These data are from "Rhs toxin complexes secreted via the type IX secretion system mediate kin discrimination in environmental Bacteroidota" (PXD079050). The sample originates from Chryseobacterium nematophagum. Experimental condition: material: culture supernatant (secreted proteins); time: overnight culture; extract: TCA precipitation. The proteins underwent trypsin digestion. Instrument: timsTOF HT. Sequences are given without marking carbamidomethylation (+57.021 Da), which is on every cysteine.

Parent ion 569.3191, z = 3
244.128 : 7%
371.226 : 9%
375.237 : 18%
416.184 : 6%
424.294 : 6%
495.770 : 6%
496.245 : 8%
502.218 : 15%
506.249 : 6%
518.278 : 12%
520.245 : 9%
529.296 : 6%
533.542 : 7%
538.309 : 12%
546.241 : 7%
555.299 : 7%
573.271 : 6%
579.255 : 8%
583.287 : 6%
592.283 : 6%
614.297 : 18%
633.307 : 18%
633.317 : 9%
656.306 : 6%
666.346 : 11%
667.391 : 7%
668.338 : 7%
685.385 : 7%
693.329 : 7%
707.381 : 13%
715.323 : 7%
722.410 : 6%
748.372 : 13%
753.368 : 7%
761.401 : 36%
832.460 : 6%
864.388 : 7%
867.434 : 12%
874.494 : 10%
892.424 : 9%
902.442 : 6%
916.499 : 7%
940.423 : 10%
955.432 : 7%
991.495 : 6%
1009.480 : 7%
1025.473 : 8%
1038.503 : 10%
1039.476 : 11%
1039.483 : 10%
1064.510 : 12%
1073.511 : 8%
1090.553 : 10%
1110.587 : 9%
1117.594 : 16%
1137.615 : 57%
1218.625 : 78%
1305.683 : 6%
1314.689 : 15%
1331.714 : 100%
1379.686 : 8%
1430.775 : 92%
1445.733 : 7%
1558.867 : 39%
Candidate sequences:
#1 FKVLTENIKDEELK | very strong, 99%
Formula: C77H128N18O25; Theoretical neutral mass: 1704.9298 Da; Mass error: +3.3 ppm; Intensity explained: 54%; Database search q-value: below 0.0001; Observed mass: 1704.935 Da
Fragment ions: 244.128 is int KD, 371.226 is y3-18, 375.237 is b3, 502.218 is int KDEE, 518.278 is y4, 633.307 is y5, 666.346 is y11^2, 707.381 is y12-17^2, 761.401 is y6, 832.460 is b7, 874.494 is y7, 1117.594 is y9, 1218.625 is y10, 1314.689 is y11-17, 1331.714 is y11, 1430.775 is y12, 1558.867 is y13